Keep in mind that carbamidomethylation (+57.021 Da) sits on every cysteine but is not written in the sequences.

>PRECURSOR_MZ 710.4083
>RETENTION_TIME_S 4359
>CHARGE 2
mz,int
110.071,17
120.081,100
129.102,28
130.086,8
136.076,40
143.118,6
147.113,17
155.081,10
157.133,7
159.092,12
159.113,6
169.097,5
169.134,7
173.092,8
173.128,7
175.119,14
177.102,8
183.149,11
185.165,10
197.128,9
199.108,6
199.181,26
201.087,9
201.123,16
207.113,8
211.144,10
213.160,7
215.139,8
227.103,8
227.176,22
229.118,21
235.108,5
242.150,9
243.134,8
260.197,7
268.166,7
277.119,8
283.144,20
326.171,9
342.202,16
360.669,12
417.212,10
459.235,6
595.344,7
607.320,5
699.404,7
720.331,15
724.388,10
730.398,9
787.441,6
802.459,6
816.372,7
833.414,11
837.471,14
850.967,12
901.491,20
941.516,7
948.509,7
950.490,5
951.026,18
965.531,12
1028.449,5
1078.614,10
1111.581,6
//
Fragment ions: 147.113 (y1 +K), 260.197 (y2 +L), 595.344 (y5 +TAY), 724.388 (y6 +E), 837.471 (y7 +I), 965.531 (y8 +Q), 1078.614 (y9 +L), 229.118 (b2 +ID), 342.202 (b3 +I), 129.102 (y1-H2O), 130.086 (y1-NH3), 948.509 (y8-NH3), 201.123 (a2), 136.076 (immonium Y)
Interpretation: IDILQIETAYLK
Match probability: 99%
Next best: -
Modified residues: none; Molecular formula: C66H110N14O20; Explained intensity: 27%; Bond coverage: 8 of 11; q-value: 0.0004; Measured neutral mass: 1418.802 Da; Residues the ladder does not order: I1-D2, T8-Y10

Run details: Digestion protease: trypsin. Mass spectrometer: Orbitrap Exploris 480. Fragmentation method: HCD.